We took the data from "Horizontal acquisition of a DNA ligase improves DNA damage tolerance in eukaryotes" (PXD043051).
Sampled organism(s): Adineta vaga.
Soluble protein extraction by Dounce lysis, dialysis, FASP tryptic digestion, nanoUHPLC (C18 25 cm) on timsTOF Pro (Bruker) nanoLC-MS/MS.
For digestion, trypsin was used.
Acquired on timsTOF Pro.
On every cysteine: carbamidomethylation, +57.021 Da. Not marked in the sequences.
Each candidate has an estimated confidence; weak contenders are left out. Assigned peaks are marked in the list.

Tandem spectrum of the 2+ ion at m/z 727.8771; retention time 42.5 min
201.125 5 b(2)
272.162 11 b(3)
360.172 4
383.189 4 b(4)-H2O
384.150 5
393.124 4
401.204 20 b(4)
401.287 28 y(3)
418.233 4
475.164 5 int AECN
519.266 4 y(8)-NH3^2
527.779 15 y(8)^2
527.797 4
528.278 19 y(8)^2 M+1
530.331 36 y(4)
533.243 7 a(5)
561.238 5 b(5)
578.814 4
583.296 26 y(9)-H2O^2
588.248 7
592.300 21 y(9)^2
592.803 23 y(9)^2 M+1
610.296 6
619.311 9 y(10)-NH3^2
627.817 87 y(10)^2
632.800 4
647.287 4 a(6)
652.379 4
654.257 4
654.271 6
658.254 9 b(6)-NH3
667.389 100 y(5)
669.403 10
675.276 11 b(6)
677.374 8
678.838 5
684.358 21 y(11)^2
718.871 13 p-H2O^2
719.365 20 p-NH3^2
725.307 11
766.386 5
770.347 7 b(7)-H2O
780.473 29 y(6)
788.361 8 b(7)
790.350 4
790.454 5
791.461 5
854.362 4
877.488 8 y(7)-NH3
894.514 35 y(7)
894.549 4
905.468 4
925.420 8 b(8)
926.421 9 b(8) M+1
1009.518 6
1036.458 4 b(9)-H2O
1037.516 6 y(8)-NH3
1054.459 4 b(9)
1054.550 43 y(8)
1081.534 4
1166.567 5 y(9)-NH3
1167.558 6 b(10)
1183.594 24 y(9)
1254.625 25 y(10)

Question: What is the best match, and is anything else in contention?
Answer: SLAECNIHELIR
Match probability: 0.99
Other candidates: nothing close

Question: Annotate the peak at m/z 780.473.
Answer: Ion: y(6). m/z: 780.473. Corresponds to the last 6 residues (IHELIR), charge 1+.

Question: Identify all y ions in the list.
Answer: y3, y4, y5, y6, y7, y8, y9, y10 and y11.